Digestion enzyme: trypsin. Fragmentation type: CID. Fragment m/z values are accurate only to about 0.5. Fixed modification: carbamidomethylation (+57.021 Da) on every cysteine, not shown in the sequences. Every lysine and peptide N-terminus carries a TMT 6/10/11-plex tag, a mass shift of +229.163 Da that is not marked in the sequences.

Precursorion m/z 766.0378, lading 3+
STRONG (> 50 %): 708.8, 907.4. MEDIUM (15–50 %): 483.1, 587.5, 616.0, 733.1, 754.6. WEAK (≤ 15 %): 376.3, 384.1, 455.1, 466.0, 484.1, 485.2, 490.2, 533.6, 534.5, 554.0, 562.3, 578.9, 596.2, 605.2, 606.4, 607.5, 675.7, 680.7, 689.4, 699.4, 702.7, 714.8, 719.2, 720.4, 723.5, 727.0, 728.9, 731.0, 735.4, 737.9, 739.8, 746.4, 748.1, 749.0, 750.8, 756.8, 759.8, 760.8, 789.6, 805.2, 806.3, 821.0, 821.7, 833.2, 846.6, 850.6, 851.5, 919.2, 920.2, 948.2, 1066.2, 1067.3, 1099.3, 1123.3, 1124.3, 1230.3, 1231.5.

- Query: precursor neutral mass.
  2295.092 Da, where the mass equals 3 times (m/z − 1.00728).

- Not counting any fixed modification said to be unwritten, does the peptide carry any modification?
  No, there is none to report.

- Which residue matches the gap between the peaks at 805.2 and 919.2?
  Observed 114.0, residue mass 114.0, matched to asparagine (N).

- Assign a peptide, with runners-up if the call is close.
  STGGSWNFGPQDNNDNK
How sure: firm, 99%

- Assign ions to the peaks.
  y1	376.3
y2	490.2
b8²⁺	533.6
y8²⁺	587.5
y3	605.2
y9²⁺	616.0
y10²⁺	689.4
y4	719.2
y11²⁺	746.4
b6	805.2
b7	919.2
b7 13C	920.2
b8	1066.2
b8 13C	1067.3
b9	1123.3
b9 13C	1124.3
y9	1230.3

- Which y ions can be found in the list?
  y1, y2, y3, y4, y8, y9, y10 and y11.

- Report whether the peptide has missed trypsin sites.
  None present.

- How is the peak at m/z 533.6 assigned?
  m/z 533.6 is due to b8²⁺, that is, the first 8 residues (STGGSWNF), charge 2+.